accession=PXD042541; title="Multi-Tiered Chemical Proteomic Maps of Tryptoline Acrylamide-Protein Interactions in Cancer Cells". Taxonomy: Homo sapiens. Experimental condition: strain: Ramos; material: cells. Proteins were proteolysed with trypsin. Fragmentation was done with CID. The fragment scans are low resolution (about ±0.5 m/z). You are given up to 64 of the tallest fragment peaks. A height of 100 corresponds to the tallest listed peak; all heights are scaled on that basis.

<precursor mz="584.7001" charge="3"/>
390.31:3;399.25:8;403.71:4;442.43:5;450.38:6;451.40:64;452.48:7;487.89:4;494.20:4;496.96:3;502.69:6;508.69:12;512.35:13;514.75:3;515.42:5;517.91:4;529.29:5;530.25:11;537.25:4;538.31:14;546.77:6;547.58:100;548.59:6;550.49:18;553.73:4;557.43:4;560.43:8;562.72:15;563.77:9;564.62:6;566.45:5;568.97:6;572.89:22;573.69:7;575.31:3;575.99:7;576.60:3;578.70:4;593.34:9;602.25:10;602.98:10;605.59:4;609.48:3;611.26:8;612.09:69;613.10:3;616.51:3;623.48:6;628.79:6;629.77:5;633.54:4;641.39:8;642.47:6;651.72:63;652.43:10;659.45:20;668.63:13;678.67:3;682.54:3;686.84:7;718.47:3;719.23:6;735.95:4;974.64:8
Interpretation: DISTLEPLK(+304.21)K(+304.21) (0.70) / DLSTIEPLK(+304.21)K(+304.21) (0.30)
Annotated peaks for the first candidate:
b4-H2O 399.25
y1 451.40
y1 isotope 452.48
b5-H2O 512.35
b5 530.25
y4^2+ 547.58
y5-H2O^2+ 602.98
y5^2+ 612.09
b6-H2O 641.39
b9^2+ 651.72
b6 659.45
y6^2+ 668.63